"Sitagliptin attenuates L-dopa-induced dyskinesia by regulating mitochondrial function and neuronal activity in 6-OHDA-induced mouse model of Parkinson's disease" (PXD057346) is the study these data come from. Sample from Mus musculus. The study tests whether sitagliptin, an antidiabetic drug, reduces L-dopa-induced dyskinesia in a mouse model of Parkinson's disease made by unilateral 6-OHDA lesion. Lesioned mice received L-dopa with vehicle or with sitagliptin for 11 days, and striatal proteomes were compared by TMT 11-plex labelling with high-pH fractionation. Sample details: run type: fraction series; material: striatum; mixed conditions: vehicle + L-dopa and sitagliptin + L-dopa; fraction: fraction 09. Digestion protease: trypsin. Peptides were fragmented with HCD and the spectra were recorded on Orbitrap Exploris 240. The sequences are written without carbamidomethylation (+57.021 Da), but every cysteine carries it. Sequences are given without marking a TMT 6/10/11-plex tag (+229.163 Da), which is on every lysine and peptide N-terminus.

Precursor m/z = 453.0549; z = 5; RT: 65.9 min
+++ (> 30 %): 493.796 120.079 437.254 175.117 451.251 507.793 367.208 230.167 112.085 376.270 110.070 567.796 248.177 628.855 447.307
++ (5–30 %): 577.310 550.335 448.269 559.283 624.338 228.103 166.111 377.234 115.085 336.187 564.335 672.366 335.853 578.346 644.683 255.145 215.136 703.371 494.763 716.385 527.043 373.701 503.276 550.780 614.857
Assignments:
Imm-R-NH3 112.085
Imm-F 120.079
y2 2+ 166.111
y1 175.117
intact tag 230.167
y5 3+ 255.145
y7 3+ 335.853
y7 3+ isotope 336.187
b4 2+ 367.208
y5-NH3 2+ 373.701
b1 377.234
b2 448.269
b6 2+ 451.251
y7-NH3 2+ 494.763
y7 2+ 503.276
b7 2+ 507.793
y8-NH3 2+ 559.283
b8 2+ 564.335
y8 2+ 567.796
b3 577.310
y9 2+ 624.338
b9 2+ 628.855
y10-NH3 2+ 672.366
b4-NH3 716.385
Leading candidate: FAERPALLELERFERR [99%]
Elemental formula: C99[13C]4H166N29[15N]O27
Calculated mass: 2260.2643 Da
Error: -11.6 ppm
Protein match: Protein phosphatase 1 regulatory subunit 12C (Ppp1r12c, Q3UMT1)
Protein positions: 725-740
Order not shown by the fragments: P5-A6, L10-E11, R12-E14